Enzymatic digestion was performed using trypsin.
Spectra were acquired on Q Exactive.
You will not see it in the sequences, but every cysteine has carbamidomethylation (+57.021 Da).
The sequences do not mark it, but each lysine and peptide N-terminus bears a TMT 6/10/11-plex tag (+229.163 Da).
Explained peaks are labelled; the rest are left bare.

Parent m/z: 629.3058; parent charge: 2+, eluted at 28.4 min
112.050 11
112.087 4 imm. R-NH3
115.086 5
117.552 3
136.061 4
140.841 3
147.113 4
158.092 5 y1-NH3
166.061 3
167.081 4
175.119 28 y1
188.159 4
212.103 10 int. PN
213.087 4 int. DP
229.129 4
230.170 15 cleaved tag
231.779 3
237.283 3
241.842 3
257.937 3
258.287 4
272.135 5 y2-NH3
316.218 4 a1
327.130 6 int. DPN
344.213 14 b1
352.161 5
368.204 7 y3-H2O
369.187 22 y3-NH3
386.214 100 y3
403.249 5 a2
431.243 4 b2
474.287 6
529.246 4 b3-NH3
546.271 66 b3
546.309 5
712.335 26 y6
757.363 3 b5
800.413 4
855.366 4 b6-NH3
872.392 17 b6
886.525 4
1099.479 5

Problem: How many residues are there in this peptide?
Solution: 9 amino acid residues.

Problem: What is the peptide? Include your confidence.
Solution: NSDPNDPNR
Est. probability: 99%
Close rivals: none